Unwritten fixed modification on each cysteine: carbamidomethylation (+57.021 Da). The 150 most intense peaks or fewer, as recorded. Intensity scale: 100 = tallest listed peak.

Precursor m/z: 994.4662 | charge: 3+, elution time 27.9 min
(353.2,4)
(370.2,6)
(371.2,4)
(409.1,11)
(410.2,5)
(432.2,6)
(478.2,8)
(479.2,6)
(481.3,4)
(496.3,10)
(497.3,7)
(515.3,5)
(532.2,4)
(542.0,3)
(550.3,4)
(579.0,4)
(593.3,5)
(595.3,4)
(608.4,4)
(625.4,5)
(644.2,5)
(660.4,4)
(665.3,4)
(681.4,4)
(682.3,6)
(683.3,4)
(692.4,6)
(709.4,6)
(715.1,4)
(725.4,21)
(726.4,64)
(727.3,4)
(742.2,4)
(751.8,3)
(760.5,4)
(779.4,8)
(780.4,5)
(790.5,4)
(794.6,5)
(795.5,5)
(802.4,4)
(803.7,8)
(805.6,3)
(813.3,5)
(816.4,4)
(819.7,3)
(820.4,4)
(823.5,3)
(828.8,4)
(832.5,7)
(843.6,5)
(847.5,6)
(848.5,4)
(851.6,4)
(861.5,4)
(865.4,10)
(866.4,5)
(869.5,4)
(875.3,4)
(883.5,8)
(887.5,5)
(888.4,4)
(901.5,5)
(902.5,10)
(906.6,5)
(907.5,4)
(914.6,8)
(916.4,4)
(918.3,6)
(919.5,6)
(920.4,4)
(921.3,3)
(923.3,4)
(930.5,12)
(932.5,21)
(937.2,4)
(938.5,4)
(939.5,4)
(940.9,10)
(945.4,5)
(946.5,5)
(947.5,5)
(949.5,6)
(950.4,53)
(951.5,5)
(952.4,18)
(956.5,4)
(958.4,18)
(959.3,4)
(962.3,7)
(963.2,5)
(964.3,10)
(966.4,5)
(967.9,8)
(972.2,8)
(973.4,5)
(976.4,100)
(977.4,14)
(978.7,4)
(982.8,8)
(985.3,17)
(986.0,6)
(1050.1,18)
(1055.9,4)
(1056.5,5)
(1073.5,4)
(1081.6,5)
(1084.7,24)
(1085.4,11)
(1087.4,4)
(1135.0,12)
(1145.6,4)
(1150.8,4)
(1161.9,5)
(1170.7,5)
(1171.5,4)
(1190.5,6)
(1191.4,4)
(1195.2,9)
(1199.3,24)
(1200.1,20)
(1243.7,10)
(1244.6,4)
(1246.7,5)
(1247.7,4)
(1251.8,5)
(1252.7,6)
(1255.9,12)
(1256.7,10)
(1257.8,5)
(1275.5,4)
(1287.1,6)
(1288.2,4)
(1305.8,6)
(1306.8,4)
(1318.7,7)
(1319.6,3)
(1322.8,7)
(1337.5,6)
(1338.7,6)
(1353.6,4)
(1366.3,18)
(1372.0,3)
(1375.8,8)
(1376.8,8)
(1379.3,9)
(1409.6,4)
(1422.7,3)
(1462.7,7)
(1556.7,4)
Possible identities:
1. HLSESESLPEHCLSGPSSQVQVDTTEK, very strong, 99%
Modified residues: only the fixed ones
Chemical formula: C123H197N35O49S
Theoretical neutral mass: 2980.3720 Da
Precursor error: +1.6 ppm
Bonds covered: 11 of 26
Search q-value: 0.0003
Specificity: one end was not made by the enzyme
Stretches of unproven order: H1-L2, S3-L8, P9-H11, C12-L13, P16-Q19, T24-K27
Ion assignments: 478.2 = y_4, 593.3 = y_5, 692.4 = y_6, 820.4 = y_7, 865.4 = b_8-18, 866.4 = b_8-18 13C, 883.5 = b_8, 902.5 = y_8-17, 919.5 = y_8, 920.4 = y_8 13C, 952.4 = a_9, 1050.1 = y_19^2+, 1195.2 = b_22^2+, 1243.7 = b_23-18^2+, 1246.7 = b_11, 1247.7 = b_11 13C, 1318.7 = y_12, 1319.6 = y_12 13C, 1366.3 = y_25^2+, 1375.8 = y_13, 1376.8 = y_13 13C, 1462.7 = y_14

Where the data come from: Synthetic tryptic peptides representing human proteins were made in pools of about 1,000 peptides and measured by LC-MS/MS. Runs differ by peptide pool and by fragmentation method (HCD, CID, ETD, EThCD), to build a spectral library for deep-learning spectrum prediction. Sample details: run type: standard; material: synthetic tryptic peptide pool. Peptides were fragmented with CID and the spectra were recorded on Orbitrap Fusion ETD. Low-resolution MS/MS; allow 0.5 m/z on fragment masses. The sample consists of synthetic peptides.